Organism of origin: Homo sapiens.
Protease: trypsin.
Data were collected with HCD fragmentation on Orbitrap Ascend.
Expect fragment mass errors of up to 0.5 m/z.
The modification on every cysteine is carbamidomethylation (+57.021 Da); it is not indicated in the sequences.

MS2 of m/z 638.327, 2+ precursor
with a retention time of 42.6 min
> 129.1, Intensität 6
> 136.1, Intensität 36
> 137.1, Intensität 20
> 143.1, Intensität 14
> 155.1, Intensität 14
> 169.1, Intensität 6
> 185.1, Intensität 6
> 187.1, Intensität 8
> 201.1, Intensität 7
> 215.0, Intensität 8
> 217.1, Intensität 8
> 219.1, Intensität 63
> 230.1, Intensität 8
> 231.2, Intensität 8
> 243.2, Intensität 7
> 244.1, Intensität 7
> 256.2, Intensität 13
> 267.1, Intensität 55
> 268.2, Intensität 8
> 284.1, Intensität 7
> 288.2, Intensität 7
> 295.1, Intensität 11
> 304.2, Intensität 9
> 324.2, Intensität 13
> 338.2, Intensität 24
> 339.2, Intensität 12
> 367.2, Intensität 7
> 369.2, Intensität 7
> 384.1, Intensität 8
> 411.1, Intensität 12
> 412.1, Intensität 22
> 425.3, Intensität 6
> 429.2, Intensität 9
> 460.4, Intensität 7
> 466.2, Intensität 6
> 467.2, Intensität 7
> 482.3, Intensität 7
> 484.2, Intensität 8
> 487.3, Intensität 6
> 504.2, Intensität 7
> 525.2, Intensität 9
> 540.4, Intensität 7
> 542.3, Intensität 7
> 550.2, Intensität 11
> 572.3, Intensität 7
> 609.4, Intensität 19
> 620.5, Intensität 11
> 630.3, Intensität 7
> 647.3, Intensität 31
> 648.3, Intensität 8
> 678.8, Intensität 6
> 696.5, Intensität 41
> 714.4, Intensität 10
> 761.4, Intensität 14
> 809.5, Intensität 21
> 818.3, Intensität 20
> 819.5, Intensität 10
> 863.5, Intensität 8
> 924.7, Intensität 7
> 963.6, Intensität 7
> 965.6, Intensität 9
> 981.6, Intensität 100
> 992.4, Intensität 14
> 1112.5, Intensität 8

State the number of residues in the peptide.
A total of 12 residues.

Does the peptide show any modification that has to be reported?
Affirmative: a heavy SILAC label on K12.

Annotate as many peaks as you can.
155.1 y1
367.2 y3
609.4 y6
696.5 y7
809.5 y8
924.7 y9
981.6 y10
1112.5 y11
295.1 b2
467.2 b4
963.6 y10-H2O
482.3 y10-H2O(2+)
267.1 a2
324.2 a3

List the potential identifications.
YMGDLSGGQVLK(+8.01) [almost certain]

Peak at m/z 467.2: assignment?
The ion b4 gives the peak at m/z 467.2; it corresponds to the first 4 residues (YMGD), charge 1+.

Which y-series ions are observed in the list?
y1, y3, y6, y7, y8, y9, y10 and y11.